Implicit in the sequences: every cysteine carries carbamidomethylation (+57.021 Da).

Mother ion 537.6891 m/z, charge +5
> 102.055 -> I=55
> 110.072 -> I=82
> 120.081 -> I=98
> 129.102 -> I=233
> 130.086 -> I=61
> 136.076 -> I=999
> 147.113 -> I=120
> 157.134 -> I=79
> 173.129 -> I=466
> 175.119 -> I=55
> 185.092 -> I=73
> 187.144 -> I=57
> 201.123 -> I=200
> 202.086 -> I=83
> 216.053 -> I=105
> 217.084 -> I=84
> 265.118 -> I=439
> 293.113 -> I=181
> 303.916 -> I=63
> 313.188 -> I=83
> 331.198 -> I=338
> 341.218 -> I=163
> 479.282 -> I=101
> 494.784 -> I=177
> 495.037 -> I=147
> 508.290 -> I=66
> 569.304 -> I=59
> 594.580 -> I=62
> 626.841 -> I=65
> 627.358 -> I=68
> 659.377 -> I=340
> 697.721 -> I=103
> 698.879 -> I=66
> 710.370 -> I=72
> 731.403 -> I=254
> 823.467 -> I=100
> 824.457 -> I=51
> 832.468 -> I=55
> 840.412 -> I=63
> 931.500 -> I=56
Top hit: YESLTDPSKLDSGKELHINLIPSK
Est. probability: 0.90
PTMs: none
Chemical formula: C119H194N30O40
Theoretical neutral mass: 2683.4069 Da
Intensity explained: 76%
Bond coverage: 8 of 23
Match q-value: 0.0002
Source protein: Heat shock protein HSP 90-alpha (Hsp90aa1, P07901)
Species: Mus musculus
Neutral mass: 2683.409 Da
Matched peaks: {"y1": 147.11, "y3": 331.20, "y13^3": 479.28, "y15^2": 832.47, "y18^3": 659.38, "y19^3": 697.72, "y20^3": 731.40, "b2": 293.11, "y1-H2O": 129.10, "y1-NH3": 130.09, "y3-H2O": 313.19, "y15-H2O^2": 823.47, "a2": 265.12, "internal SL-CO": 173.13, "internal PS": 185.09, "internal SL": 201.12, "internal ES": 217.08, "internal INL": 341.22, "internal KELH": 508.29, "imm. E": 102.06, "imm. H": 110.07, "imm. Y": 136.08}

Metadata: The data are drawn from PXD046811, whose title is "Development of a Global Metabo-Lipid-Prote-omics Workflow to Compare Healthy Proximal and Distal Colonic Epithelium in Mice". The sample was prepared from Mus musculus. Digestion: trypsin. Instrument: Q Exactive HF-X (fragmentation by HCD).